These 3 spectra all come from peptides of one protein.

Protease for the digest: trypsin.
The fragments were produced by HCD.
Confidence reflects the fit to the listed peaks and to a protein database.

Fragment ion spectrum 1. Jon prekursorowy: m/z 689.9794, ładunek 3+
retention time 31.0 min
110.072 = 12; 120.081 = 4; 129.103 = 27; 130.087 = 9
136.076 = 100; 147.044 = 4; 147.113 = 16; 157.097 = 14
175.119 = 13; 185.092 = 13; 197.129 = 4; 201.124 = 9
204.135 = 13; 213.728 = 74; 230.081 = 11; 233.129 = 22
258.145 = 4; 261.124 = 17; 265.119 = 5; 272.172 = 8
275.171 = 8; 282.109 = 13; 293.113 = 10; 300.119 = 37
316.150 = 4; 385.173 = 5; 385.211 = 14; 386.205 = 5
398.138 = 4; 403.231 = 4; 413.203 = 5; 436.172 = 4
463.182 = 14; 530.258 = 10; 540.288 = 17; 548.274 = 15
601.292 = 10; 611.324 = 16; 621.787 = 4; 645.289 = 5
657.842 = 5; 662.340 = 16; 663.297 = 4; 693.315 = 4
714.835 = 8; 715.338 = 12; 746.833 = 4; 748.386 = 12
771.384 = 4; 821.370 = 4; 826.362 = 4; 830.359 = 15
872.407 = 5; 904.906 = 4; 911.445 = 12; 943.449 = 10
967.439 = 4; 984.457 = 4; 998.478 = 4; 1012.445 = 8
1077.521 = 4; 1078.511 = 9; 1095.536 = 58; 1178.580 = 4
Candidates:
- YPSDISYM(+15.99)PSYHAHQQK (prob. 0.99)
Ions assigned: 110.072 (Imm-H), 129.103 (y(1)-H2O), 130.087 (y(1)-NH3), 136.076 (Imm-Y), 147.113 (y(1)), 157.097 (internal PS-CO), 185.092 (internal PS), 201.124 (internal IS), 233.129 (a(2)), 258.145 (y(2)-NH3), 261.124 (b(2)), 275.171 (y(2)), 282.109 (internal PSD-H2O), 300.119 (internal PSD), 316.150 (internal SDI), 386.205 (y(3)-NH3), 398.138 (internal SYM(+15.99)), 403.231 (y(3)), 413.203 (internal PSDI), 463.182 (b(4)), 540.288 (y(4)), 548.274 (y(9) 2+), 611.324 (y(5)), 621.787 (y(10) 2+), 645.289 (b(6)-H2O), 663.297 (b(6)), 693.315 (internal PSYHAH), 714.835 (y(12)-CH4SO 2+), 715.338 (y(12)-CH4SO 2+ iso1), 746.833 (y(12) 2+), 748.386 (y(6)), 826.362 (b(7)), 911.445 (y(7)), 998.478 (y(8)), 1077.521 (y(9)-H2O), 1078.511 (y(9)-NH3), 1095.536 (y(9))

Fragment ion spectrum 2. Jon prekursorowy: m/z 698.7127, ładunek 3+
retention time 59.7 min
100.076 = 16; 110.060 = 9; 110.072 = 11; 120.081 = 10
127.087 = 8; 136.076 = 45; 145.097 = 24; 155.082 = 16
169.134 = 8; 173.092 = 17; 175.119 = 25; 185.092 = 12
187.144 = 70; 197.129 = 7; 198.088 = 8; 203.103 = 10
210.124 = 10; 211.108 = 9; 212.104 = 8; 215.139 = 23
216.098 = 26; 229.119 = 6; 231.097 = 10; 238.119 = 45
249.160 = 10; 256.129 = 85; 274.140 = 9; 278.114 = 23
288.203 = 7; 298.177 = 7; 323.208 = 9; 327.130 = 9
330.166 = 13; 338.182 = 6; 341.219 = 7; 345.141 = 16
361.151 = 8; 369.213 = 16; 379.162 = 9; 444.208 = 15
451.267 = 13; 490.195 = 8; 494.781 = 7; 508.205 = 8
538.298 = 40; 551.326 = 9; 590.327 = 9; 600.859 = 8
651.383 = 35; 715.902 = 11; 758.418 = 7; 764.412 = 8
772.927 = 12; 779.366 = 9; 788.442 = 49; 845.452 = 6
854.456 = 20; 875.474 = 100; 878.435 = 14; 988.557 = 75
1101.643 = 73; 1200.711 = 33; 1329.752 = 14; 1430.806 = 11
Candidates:
- ATTLYNTEVLLSHLSYLR (prob. 0.99)
Ions assigned: 110.072 (Imm-H), 136.076 (Imm-Y), 145.097 (a(2)), 155.082 (b(2)-H2O), 173.092 (b(2)), 175.119 (y(1)), 185.092 (internal TT-H2O), 187.144 (internal TL-CO), 197.129 (internal TL-H2O), 198.088 (internal NT-H2O), 203.103 (internal TT), 211.108 (internal EV-H2O), 215.139 (internal TL), 216.098 (internal NT), 229.119 (internal EV), 231.097 (internal TE), 256.129 (b(3)-H2O), 274.140 (b(3)), 278.114 (internal YN), 288.203 (y(2)), 327.130 (internal NTE-H2O), 330.166 (internal TEV), 338.182 (internal LSH), 345.141 (internal NTE), 361.151 (internal YNT-H2O), 369.213 (b(4)-H2O), 379.162 (internal YNT), 444.208 (internal NTEV), 451.267 (y(3)), 494.781 (y(8) 2+), 508.205 (internal YNTE), 538.298 (y(4)), 551.326 (y(9) 2+), 600.859 (y(10) 2+), 651.383 (y(5)), 715.902 (y(12) 2+), 764.412 (y(13)-NH3 2+), 772.927 (y(13) 2+), 788.442 (y(6)), 845.452 (y(14)-H2O 2+), 854.456 (y(14) 2+), 875.474 (y(7)), 988.557 (y(8)), 1101.643 (y(9)), 1200.711 (y(10)), 1329.752 (y(11)), 1430.806 (y(12))

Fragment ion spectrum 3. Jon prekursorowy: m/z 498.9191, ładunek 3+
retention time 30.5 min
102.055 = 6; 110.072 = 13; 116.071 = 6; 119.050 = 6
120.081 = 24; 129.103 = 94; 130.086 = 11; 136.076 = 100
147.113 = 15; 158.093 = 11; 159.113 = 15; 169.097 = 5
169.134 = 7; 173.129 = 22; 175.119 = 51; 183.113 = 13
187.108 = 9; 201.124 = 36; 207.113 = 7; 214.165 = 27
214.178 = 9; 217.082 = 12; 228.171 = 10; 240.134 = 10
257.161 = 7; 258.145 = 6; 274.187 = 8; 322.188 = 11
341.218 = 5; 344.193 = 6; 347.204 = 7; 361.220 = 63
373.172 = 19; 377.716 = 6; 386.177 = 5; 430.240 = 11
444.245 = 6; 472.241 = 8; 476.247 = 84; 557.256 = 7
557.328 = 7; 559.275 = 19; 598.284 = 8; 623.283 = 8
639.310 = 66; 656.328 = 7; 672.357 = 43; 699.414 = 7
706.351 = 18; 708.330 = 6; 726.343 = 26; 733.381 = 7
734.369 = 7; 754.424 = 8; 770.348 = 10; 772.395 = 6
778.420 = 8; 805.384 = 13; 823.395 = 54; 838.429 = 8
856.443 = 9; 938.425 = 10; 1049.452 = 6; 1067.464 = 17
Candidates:
- LSVKEDPSYDSVR (prob. 0.99)
Ions assigned: 102.055 (Imm-E), 136.076 (Imm-Y), 158.093 (y(1)-NH3), 159.113 (internal SV-CO), 169.097 (internal SV-H2O), 173.129 (a(2)), 175.119 (y(1)), 183.113 (b(2)-H2O), 187.108 (internal SV), 201.124 (b(2)), 228.171 (internal VK), 240.134 (internal KE-H2O), 257.161 (y(2)-NH3), 258.145 (internal KE), 274.187 (y(2)), 344.193 (y(3)-NH3), 361.220 (y(3)), 373.172 (internal KED), 444.245 (internal SVKE), 472.241 (internal VKED), 476.247 (y(4)), 557.328 (b(5)), 598.284 (y(10) 2+), 639.310 (y(5)), 672.357 (b(6)), 708.330 (y(6)-H2O), 726.343 (y(6)), 805.384 (y(7)-H2O), 823.395 (y(7)), 838.429 (b(8)-H2O), 856.443 (b(8)), 938.425 (y(8)), 1049.452 (y(9)-H2O), 1067.464 (y(9))

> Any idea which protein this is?
Friend leukemia integration 1 transcription factor (FLI1, Q01543, Homo sapiens).

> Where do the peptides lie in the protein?
ATTLYNTEVLLSHLSYLR (178-195), LSVKEDPSYDSVR (214-226), YPSDISYMPSYHAHQQK (381-397).

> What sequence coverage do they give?
Residue count: 48 covered of 452 total (11%).